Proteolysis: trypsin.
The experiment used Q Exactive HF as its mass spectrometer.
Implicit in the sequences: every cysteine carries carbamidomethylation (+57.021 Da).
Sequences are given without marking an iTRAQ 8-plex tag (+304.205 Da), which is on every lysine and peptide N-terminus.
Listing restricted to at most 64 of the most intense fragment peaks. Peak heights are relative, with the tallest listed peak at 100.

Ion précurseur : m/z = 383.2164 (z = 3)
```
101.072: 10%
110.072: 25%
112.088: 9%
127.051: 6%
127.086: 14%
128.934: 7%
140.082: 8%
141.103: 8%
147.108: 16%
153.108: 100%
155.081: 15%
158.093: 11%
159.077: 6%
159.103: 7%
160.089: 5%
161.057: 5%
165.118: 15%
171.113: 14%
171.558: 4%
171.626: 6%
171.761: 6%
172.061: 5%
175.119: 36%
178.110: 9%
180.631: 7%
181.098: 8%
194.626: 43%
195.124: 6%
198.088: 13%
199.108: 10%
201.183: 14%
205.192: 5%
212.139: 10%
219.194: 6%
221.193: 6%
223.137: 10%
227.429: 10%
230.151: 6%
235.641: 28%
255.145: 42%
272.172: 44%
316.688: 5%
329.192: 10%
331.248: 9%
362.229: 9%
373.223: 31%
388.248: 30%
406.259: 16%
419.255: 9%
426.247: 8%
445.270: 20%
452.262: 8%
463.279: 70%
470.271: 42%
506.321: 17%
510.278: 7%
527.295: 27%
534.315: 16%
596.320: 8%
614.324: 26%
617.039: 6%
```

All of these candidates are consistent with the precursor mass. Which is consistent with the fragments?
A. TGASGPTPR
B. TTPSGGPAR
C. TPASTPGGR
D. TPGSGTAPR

(A)

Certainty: confident, 99%
What each peak is: 463.28 [b2], 272.17 [y2], 470.27 [y4], 255.15 [y2-NH3], 175.12 [y1], 373.22 [y3], 235.64 [y4++], 527.30 [y5], 614.32 [y6], 445.27 [b2-H2O], 506.32 [a3], 534.32 [b3], 406.26 [b1], 155.08 [internal-GP], 171.11 [internal-PT-CO], 127.09 [internal-GP-CO], 158.09 [y1-NH3], 199.11 [internal-PT], 112.09 [immonium R-NH3], 178.11 [y3-H2O++], 452.26 [y4-H2O], 181.10 [internal-PT-H2O], 596.32 [y6-H2O], 159.08 [internal-AS]